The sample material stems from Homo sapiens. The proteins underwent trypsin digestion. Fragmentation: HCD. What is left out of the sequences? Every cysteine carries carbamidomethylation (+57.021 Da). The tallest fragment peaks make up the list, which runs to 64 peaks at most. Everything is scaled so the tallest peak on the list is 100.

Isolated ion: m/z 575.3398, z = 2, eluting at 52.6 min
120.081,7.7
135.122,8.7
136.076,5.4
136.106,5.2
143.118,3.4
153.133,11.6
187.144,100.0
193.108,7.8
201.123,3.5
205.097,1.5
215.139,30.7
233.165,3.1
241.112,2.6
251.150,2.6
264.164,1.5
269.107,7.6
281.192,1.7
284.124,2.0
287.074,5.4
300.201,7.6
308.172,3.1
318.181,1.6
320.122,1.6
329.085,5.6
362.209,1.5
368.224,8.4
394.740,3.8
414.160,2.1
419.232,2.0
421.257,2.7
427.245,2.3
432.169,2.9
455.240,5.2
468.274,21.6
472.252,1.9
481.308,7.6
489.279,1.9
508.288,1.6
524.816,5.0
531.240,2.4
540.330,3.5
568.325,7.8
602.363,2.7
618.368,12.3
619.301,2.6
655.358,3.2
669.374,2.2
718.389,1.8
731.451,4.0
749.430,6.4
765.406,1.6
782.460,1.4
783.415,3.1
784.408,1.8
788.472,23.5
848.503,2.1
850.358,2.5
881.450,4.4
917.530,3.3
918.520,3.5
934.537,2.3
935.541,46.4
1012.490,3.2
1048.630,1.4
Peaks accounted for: 153.133: y1 +K[+6.0201], 281.192: y2 +Q, 368.224: y3 +S, 481.308: y4 +L, 618.368: y5 +H, 731.451: y6 +L, 788.472: y7 +G, 394.740: y7²⁺, 935.541: y8 +F, 468.274: y8²⁺, 1048.630: y9 +L, 524.816: y9²⁺, 215.139: b2 +TL, 362.209: b3 +F, 419.232: b4 +G, 669.374: b6 +LH, 782.460: b7 +L, 135.122: y1-H2O, 136.106: y1-NH3, 264.164: y2-NH3, 917.530: y8-H2O, 918.520: y8-NH3, 187.144: a2, 201.123: int(LS), 205.097: int(FG), 251.150: int(LH), 308.172: int(GLH), 318.181: int(LFG), 421.257: int(GLHL), 455.240: int(FGLH), 120.081: imm(F)
Leading candidate: TLFGLHLSQK[+6.0201]
Certainty: almost certain
Next best: none close
PTMs: a heavy SILAC label on K10; Calculated monoisotopic mass: 1148.6649 Da; Precursor mass error: +0.1 ppm; Intensity explained: 74%; Backbone bonds with an ion: 9 of 9; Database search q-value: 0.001; Organism: Homo sapiens